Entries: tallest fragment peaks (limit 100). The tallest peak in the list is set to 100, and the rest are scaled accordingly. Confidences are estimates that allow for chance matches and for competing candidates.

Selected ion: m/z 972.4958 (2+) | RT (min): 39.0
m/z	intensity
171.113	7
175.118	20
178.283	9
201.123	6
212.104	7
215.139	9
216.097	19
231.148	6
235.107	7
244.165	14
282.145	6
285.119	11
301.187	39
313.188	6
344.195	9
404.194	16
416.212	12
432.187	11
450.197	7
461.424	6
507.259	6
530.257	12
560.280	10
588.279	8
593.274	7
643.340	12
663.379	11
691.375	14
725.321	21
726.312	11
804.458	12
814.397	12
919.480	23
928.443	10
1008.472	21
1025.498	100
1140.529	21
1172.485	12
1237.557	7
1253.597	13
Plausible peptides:
- KTQSFVLDPNGNLNDGPK - 0.99
Bonds covered: 10 of 17; Measured neutral mass: 1942.977 Da; Residues the ladder does not order: K1-V6, G11-N12, P17-K18
Marked peaks:
212.104 int(PN)
216.097 int(QS)
235.107 int(SF)
244.165 y2
301.187 y3
416.212 y4
530.257 y5
643.340 y6
663.379 a6
691.375 b6
804.458 b7
814.397 y8
919.480 b8
928.443 y9
1008.472 y10-NH3
1025.498 y10
1140.529 y11
1253.597 y12

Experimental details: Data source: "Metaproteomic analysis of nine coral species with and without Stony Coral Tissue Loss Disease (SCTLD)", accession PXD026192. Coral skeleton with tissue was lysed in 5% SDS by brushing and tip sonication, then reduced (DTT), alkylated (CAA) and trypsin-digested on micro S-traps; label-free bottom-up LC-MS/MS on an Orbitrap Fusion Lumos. Recorded for this sample: organism: Meandrina meandrites; material: coral nubbin (tissue with skeleton). Protease: trypsin. Analysis was carried out on Orbitrap Fusion Lumos.